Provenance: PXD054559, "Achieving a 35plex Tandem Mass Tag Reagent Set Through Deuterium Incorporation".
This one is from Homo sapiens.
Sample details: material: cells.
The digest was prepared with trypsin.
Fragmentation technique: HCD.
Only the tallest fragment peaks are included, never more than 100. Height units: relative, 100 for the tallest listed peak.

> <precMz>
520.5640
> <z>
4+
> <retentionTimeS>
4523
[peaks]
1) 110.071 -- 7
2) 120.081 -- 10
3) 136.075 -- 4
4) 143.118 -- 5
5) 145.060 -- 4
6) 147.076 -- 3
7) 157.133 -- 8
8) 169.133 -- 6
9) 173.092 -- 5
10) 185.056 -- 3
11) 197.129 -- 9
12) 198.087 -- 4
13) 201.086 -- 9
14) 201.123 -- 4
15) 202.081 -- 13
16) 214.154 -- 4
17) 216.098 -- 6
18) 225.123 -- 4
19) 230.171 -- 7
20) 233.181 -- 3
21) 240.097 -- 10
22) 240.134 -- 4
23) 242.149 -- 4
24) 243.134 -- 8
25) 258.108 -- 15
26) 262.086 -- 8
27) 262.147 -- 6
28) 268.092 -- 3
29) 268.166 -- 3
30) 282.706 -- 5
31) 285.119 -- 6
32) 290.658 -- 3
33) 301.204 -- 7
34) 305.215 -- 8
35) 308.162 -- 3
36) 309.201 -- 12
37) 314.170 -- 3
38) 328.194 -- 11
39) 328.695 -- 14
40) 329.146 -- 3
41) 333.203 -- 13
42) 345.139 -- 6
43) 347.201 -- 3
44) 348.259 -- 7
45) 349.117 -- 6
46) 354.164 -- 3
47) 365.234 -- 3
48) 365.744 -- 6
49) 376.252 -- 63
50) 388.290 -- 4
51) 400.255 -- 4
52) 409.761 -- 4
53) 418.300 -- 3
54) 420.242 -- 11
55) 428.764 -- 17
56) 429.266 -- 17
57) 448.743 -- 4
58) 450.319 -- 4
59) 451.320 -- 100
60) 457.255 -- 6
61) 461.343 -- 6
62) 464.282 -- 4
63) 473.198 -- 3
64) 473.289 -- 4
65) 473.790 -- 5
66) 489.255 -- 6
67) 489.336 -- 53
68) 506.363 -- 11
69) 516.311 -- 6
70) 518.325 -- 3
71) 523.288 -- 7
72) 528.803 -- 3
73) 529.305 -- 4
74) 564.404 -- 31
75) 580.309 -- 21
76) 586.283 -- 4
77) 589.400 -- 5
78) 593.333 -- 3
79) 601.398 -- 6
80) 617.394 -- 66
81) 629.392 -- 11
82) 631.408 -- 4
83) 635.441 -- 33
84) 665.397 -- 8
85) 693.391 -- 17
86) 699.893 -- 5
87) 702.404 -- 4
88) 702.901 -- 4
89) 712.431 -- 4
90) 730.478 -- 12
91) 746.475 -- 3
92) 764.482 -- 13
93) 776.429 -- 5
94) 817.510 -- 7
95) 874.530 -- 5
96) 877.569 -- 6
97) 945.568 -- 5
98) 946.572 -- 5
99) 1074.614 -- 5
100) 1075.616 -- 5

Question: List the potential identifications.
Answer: [+304.2071]-AIQLSGAEQLEALK[+304.2071] (confident)

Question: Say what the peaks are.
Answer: {"int SG": 145.060, "int AE-CO": 173.092, "int SGA-H2O": 198.087, "int AE": 201.086, "int LS": 201.123, "int IQ-CO": 214.154, "int SGA": 216.098, "int LE-H2O": 225.123, "int EQ-H2O": 240.097, "int IQ": 242.149, "int LE": 243.134, "int EQ": 258.108, "y2++": 282.706, "whole tag": 305.215, "int LEA": 314.170, "int AEQ": 329.146, "int SGAE": 345.139, "a1": 348.259, "b1": 376.252, "y1": 451.320, "a2": 461.343, "b2": 489.336, "precursor-NH3++++": 516.311, "y2": 564.404, "a3": 589.400, "b3": 617.394, "y3": 635.441, "b4": 730.478, "y4-H2O": 746.475, "y4": 764.482, "b5": 817.510, "b6": 874.530, "y5": 877.569, "b7": 945.568, "b7 isotope": 946.572, "b8": 1074.614, "b8 isotope": 1075.616}

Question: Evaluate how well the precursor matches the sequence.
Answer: Expected m/z 520.5631; deviation +1.7 ppm.

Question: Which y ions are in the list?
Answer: y1, y2, y3, y4 and y5.

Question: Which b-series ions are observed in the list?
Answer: b1, b2, b3, b4, b5, b6, b7 and b8.